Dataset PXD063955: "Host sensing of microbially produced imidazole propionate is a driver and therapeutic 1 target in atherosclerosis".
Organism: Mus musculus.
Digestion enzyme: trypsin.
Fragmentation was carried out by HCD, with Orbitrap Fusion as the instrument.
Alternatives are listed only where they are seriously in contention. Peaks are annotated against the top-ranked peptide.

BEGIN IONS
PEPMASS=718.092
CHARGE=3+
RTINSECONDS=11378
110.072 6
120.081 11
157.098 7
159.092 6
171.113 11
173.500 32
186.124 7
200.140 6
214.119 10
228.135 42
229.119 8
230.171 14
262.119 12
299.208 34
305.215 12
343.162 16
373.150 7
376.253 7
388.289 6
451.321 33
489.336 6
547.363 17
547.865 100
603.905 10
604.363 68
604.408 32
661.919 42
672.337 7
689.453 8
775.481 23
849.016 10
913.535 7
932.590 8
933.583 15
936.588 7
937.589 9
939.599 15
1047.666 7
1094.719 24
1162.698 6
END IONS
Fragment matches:
451.321,y1 +K[TMTpro]
1094.719,y4 +PNK[TMTpro]
547.865,y4²⁺
604.408,y5²⁺ +L
661.919,y6²⁺ +D
775.481,y8²⁺ +NI
849.016,y9²⁺ +F
913.535,y10²⁺ +E
171.113,b2 +LG
228.135,b3 +G
200.140,a3
157.098,int GV
214.119,int GGV
229.119,int VE
262.119,int FN
343.162,int NID
120.081,imm. F
305.215,tag ion
Best hit: LGGVEFNIDLPNK[TMTpro]K[TMTpro]
Estimated confidence: 99%
Also possible: n/a
PTMs: a TMTpro tag on K13 and a TMTpro tag on K14
Calculated monoisotopic mass: 2151.2549 Da
Backbone bonds with an ion: 9 of 13
Precursor neutral mass: 2151.254 Da
Residues the ladder does not order: L1-G2, N7-I8, P11-K13